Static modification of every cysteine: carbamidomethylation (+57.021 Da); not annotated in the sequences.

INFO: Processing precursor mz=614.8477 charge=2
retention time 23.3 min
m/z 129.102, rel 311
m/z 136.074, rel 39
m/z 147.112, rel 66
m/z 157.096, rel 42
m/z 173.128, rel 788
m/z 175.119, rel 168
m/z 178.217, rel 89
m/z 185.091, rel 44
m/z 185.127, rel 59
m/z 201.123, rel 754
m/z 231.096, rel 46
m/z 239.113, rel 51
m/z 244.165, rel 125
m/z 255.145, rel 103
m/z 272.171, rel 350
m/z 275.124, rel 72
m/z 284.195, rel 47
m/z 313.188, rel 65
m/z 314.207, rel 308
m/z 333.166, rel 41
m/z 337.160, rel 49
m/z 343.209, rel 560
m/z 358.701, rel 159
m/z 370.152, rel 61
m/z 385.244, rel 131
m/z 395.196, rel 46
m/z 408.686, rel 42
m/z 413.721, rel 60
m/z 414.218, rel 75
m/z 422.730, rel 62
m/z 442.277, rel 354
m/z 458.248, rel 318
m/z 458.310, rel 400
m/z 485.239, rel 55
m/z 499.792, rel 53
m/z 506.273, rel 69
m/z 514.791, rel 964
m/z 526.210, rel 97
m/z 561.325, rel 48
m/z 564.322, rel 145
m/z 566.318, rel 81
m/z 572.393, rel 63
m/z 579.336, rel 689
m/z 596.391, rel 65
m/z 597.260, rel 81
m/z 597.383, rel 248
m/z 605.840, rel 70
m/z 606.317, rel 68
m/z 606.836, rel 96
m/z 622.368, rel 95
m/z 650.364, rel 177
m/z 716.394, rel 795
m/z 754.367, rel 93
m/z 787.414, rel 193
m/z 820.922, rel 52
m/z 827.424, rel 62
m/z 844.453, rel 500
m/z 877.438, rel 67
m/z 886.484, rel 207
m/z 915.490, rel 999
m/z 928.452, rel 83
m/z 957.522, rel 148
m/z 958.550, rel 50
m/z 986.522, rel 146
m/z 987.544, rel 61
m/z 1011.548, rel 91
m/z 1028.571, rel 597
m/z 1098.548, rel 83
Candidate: TVIAQHHVAPR (confidence 0.99)
Modified residues: none
Molecular formula: C54H89N19O14
Precursor mass error: -2.3 ppm
Cleavages seen: 10 of 10
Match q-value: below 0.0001
From protein: F-box only protein 50 (NCCRP1, Q6ZVX7)
Location: 207-217
Species: Homo sapiens
Neutral mass: 1227.681 Da
Residues the ladder does not order: none
Peak annotations: 915.490 (y8+) | 514.791 (y9++) | 716.394 (y6+) | 173.128 (a2+) | 201.123 (b2+) | 579.336 (y5+) | 1028.571 (y9+) | 343.209 (y3+) | 844.453 (y7+) | 442.277 (y4+) | 272.171 (y2+) | 458.248 (y8++) | 314.207 (b3+) | 886.484 (b8+) | 787.414 (b7+) | 650.364 (b6+) | 175.119 (y1+) | 358.701 (y6++) | 957.522 (b9+) | 564.322 (y10++) | 385.244 (b4+) | 255.145 (y2-NH3+) | 622.368 (a6+) | 1011.548 (y9-NH3+) | 414.218 (y7-NH3++) | 275.124 (internal-HH) | 605.840 (prec-H2O++) | 506.273 (y9-NH3++) | 313.188 (internal-IAQ) | 422.730 (y7++) | 827.424 (y7-NH3+) | 185.127 (internal-IA) | 337.160 (internal-AQH) | 284.195 (internal-VIA)

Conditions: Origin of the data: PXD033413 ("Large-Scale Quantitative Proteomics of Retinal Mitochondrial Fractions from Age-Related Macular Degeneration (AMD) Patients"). Sample organism: Homo sapiens. Experimental condition: material: retinal pigment epithelium, organelle-enriched fraction; clinical group: no AMD (Minnesota Grading System stage 1). The protease here was trypsin. Instrument = Orbitrap Fusion Lumos.